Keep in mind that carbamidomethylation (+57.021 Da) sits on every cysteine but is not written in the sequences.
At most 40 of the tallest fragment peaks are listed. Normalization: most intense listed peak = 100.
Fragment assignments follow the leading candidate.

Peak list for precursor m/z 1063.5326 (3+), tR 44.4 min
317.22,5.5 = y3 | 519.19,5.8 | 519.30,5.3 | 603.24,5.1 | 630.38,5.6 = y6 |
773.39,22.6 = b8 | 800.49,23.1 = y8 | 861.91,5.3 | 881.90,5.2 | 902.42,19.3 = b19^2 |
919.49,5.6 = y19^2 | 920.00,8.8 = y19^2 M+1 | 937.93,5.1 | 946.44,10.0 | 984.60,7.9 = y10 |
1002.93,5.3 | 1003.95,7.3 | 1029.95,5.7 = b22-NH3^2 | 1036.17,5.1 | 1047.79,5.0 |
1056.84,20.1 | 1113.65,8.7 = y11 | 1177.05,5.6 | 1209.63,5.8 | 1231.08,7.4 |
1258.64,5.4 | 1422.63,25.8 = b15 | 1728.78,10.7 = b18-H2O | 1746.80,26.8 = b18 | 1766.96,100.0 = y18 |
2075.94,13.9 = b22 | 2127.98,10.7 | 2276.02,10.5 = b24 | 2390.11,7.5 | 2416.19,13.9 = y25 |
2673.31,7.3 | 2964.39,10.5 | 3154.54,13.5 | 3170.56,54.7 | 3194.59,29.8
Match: AKGMNTAVGDEGGYAPNLGSNAEALAVIAEAVK
Confidence in the match: 90%
Modified residues: none | Elemental formula: C136H222N38O48S | Error: -1.9 ppm | Bonds covered: 11 of 32 | Taxon: Escherichia coli | Precursor neutral mass: 3187.576 Da

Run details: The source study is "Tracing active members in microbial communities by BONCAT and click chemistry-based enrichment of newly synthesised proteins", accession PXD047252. The study's record names Saccharomyces cerevisiae and Escherichia coli str. K-12 substr. W3110. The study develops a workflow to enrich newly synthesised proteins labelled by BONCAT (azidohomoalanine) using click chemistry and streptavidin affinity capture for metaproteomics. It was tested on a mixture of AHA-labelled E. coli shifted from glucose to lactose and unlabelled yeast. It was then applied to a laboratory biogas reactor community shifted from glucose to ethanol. Conditions of this sample: extract: newly synthesised protein eluate (amino acid-blocked streptavidin beads). Cleaved with trypsin. MS instrument: Bruker Daltonics timsTOF series.